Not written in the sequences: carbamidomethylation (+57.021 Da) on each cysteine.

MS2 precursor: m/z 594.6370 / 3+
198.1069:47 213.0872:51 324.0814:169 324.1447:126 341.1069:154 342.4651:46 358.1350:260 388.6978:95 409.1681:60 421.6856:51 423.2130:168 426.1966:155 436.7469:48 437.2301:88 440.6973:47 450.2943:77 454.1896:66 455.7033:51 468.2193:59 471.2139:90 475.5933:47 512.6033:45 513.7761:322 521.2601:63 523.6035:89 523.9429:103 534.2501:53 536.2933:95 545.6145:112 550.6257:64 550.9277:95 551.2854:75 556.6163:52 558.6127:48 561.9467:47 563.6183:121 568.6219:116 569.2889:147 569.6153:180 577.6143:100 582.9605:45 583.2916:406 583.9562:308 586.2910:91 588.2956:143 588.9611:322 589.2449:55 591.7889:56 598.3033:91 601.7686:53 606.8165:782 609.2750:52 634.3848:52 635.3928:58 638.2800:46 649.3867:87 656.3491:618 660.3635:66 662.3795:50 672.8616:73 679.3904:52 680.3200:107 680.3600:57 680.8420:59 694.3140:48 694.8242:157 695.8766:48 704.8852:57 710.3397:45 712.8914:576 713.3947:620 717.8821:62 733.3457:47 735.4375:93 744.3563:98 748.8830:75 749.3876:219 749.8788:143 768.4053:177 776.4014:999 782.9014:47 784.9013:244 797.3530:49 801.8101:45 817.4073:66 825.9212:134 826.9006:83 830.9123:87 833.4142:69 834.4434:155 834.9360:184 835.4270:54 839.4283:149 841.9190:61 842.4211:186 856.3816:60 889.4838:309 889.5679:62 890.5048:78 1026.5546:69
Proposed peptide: NNELVWHLPNDFKR, probability 99%
Mods: none; Formula: C81H120N24O22; Calculated mass: 1780.9009 Da; Precursor mass error: -6.6 ppm; Matched intensity: 46%; Bonds covered: 7 of 13; Precursor neutral mass: 1780.889 Da; Residues the ladder does not order: N2-E3, P9-R14
Assigned peaks:
b(3)-NH3 341.1069
b(3) 358.1350
internal VWH 423.2130
internal WHL 437.2301
b(4)-NH3 454.1896
b(4) 471.2139
y(11)+++ 475.5933
y(8)++ 513.7761
internal LVWH 536.2933
prec-NH3+++ 588.9611
y(9)-NH3++ 598.3033
y(9)++ 606.8165
y(10)++ 656.3491
y(11)++ 712.8914
y(11)++ isotope 713.3947
y(12)-H2O++ 768.4053
y(6) 776.4014
y(13)-NH3++ 825.9212
y(13)++ 834.4434
y(7) 889.4838
y(8) 1026.5546

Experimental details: The origin of the sample is Flavobacterium sp. F52. Whole-cell proteomics of Flavobacterium strains grown on xyloglucan versus glucose as sole carbon source to identify the machinery for xyloglucan utilisation. Triplicate cultures were compared by label-free quantification, revealing an induced polysaccharide utilisation locus (XyGUL). Experimental condition: strain: DSM2064 (UW101); material: whole cells; medium: minimal A medium with xyloglucan. The proteins underwent trypsin digestion. Mass spectrometer: Orbitrap Fusion.